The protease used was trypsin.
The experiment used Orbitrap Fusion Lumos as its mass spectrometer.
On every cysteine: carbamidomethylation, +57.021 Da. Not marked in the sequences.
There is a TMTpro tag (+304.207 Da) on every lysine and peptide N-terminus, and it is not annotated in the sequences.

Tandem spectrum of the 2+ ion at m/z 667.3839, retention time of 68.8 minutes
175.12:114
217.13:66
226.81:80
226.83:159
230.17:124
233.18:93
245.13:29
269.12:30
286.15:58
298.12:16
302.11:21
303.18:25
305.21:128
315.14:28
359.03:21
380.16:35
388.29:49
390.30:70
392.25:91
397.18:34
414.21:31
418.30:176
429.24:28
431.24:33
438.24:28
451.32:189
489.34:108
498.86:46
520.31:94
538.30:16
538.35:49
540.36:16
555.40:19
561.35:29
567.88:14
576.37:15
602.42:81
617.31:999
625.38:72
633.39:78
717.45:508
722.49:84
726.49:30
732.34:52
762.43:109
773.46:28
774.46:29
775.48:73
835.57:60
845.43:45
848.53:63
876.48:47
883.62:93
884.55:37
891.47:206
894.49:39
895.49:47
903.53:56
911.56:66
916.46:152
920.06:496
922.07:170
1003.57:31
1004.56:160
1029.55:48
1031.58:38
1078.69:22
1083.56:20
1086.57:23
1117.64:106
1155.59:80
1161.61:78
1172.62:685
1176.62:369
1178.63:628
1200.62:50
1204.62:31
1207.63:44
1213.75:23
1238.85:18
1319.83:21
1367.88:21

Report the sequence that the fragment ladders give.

Charge 2+ and m/z 667.3839 put the neutral mass of the precursor at 1332.753 Da.

y ladder from the C-terminus, baseline water + proton = 19.018:
y1 175.12: +156.10 = R
y2 303.18: +128.06 = Q
y3 431.24: +128.06 = Q
y4 617.31: +186.07 = W
y5 732.34: +115.03 = D
y6 845.43: +113.09 = L/I
y7 916.46: +71.03 = A
Step from the final y ion to the whole peptide (MH+): 417.30 = L/I with the terminal +304.21

b ions, from the N-terminus, starting at a proton (1.007):
b1 418.30: +417.29 = L/I with the terminal +304.21
b2 489.34: +71.04 = A
b3 602.42: +113.08 = L/I
b4 717.45: +115.03 = D
b5 903.53: +186.08 = W
b6 1031.58: +128.05 = Q
Last b ion to MH+ minus water: 284.17 = possibly Q + R

The matched peptide reads LALDWQQR and has a calculated mass of 1332.747 Da. The ladders do not distinguish L from I.

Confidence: firm
Fragment annotation:
  175.12 y1
  286.15 y2-NH3
  303.18 y2
  305.21 cleaved tag
  390.30 a1
  414.21 y3-NH3
  418.30 b1
  431.24 y3
  489.34 b2
  602.42 b3
  617.31 y4
  717.45 b4
  732.34 y5
  845.43 y6
  903.53 b5
  916.46 y7
  1031.58 b6
Likely also present: SQLEEIIKK/3 at m/z 667.42, with y1 451.32, b2 520.31, b3 633.39, b4 762.43, y2 883.62, b5 891.47, b6 1004.56, b7 1117.64, y6 1367.88